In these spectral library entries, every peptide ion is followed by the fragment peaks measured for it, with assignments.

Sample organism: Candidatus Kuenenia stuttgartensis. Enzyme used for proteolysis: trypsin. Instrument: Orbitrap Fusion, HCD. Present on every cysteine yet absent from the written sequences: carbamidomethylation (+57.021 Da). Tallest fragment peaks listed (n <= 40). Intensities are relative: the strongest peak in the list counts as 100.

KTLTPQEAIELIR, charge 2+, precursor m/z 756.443
(129.1030,16);
(131.6201,3);
(139.9768,3);
(147.1137,3);
(149.0475,4);
(149.1507,3);
(149.1554,3);
(159.2622,4);
(160.0436,9);
(170.3649,3);
(170.4379,3);
(175.1200,5) <y1>;
(176.0208,5);
(178.0543,47);
(182.7516,3);
(182.8257,3);
(185.1296,5) <internal AI>;
(210.0265,13);
(212.0338,3);
(212.0419,4);
(215.1402,4) <internal TL>;
(230.1512,4) <b2>;
(260.0426,4);
(299.2090,4);
(400.2574,4);
(401.2896,3) <y3>;
(426.2732,16) <b4-H2O>;
(444.2839,9) <b4>;
(534.8090,13) <y9 2+>;
(585.3326,4) <y10 2+>;
(714.4540,7) <y6>;
(747.4418,12) <p-H2O 2+>;
(836.3952,3);
(843.4981,6) <y7>;
(935.4649,4);
(971.5575,4) <y8>;
(1068.6100,100) <y9>;
(1169.6580,21) <y10>;
(1282.7423,16) <y11>;
(1383.7903,15) <y12>
Assignment confidence: 0.99